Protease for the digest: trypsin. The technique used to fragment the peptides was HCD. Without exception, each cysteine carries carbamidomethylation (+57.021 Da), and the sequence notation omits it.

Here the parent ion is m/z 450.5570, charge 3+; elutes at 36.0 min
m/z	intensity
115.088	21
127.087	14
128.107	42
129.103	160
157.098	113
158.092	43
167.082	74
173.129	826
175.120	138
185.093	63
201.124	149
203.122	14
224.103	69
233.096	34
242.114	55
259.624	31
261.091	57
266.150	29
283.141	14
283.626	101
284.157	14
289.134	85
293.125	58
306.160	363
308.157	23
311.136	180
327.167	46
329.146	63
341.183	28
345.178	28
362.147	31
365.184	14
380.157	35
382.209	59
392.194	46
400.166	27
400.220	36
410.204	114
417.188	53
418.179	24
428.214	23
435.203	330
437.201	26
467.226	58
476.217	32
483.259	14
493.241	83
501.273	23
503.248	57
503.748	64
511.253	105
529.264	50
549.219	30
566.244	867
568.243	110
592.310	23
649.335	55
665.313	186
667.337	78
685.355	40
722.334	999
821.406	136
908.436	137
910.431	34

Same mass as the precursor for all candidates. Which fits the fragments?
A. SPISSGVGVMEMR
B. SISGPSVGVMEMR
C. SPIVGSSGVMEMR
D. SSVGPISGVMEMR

Option B: SISGPSVGVMEMR. Matching the b and y ions to the spectrum gives 11 for A, 14 for B, 9 for C and 9 for D.

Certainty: 0.99
Fragment assignments: 129.103: internal-VG-CO, 157.098: internal-VG, 158.092: y1-NH3, 167.082: internal-PS-H2O, 173.129: a2, 175.120: y1, 185.093: internal-PS, 201.124: b2, 224.103: internal-SGP-H2O, 233.096: internal-ME-CO, 242.114: internal-SGP, 261.091: internal-ME, 283.626: y4++, 289.134: y2-NH3, 306.160: y2, 327.167: b4-H2O, 329.146: internal-SGPS, 341.183: internal-GPSV, 345.178: b4, 418.179: y3-NH3, 435.203: y3, 503.248: y9++, 503.748: y9++ iso1, 511.253: b6-H2O, 529.264: b6, 549.219: y4-NH3, 566.244: y4, 665.313: y5, 667.337: b8-H2O, 685.355: b8, 722.334: y6, 821.406: y7, 908.436: y8